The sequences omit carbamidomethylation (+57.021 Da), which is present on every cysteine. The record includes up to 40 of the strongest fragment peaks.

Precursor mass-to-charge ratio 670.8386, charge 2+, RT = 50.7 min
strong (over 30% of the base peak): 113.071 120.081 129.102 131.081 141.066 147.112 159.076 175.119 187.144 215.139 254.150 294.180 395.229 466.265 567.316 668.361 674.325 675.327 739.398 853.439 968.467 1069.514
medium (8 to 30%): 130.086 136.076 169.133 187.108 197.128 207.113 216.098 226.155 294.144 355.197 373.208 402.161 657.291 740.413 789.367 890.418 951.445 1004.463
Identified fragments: 147.11 (y1 +K); 294.18 (y2 +F); 395.23 (y3 +T); 466.27 (y4 +A); 567.32 (y5 +T); 668.36 (y6 +T); 739.40 (y7 +A); 853.44 (y8 +N); 968.47 (y9 +D); 1069.51 (y10 +T); 159.08 (b2 +GT); 373.21 (b4 +LT); 129.10 (y1-H2O); 130.09 (y1-NH3); 951.45 (y9-NH3); 141.07 (b2-H2O); 254.15 (b3-H2O); 355.20 (b4-H2O); 131.08 (a2); 187.14 (internal-TL-CO); 197.13 (internal-TL-H2O); 215.14 (internal-TL); 402.16 (internal-TDNA); 120.08 (imm F)
Likeliest peptide: GTLTDNATTATFK (secure)
Molecular formula: C57H93N15O22 | Calculated monoisotopic mass: 1339.6620 Da | Precursor mass error: +0.5 ppm | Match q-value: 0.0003 | Measured neutral mass: 1339.663 Da

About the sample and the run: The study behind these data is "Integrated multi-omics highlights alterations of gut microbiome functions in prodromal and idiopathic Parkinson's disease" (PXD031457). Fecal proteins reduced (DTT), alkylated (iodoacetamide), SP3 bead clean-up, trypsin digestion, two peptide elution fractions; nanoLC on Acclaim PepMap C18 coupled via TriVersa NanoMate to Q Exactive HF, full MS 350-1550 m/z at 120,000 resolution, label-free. Recorded for this sample: organism: human gut metagenome; material: feces. Protein digestion was performed with trypsin. Instrument = Q Exactive HF.